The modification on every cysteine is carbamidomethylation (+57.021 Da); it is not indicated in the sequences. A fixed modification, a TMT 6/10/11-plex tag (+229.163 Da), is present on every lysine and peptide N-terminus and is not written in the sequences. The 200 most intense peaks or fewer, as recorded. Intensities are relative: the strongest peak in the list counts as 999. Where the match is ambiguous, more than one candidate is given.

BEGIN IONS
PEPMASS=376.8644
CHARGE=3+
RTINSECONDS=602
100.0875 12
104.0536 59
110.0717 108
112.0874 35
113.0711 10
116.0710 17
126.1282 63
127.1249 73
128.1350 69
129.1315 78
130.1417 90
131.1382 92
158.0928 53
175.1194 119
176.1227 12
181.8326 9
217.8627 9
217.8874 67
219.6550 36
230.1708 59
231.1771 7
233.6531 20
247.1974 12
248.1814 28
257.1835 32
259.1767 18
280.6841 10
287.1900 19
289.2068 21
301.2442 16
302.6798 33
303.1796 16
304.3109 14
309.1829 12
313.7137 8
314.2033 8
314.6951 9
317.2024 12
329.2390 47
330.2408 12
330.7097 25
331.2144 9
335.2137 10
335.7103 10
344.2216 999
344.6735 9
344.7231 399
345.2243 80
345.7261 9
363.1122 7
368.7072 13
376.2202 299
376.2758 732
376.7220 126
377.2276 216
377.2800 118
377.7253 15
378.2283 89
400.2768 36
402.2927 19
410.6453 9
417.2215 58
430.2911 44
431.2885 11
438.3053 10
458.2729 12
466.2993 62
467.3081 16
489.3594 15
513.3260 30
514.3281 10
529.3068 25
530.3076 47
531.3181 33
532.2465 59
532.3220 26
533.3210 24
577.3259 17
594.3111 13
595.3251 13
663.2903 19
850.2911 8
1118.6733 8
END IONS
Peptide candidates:
1) VHMDGGQR (prob. 98%)
PTMs: only the fixed ones; Molecular formula: C43[13C]4H78N15[15N]O14S; Theoretical neutral mass: 1127.5709 Da; Error: +0.4 ppm; Explained intensity: 23%; Bonds covered: 5 of 7; Stretches of unproven order: G5-Q7
Matched peaks:
175.12: y(1)
417.22: y(4)
532.25: y(5)
663.29: y(6)
329.24: b(1)
466.30: b(2)
233.65: b(2) 2+
158.09: y(1)-NH3
301.24: a(1)
438.31: a(2)
104.05: imm. M
110.07: imm. H
112.09: imm. R-NH3
230.17: intact tag
126.13: tag reporter
127.12: tag reporter
128.14: tag reporter
129.13: tag reporter
130.14: tag reporter
131.14: tag reporter
176.12: y(1) isotope
330.24: b(1) isotope

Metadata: Sample organism: Rattus norvegicus. The digesting enzyme was trypsin. Data were collected with HCD fragmentation on Q Exactive HF.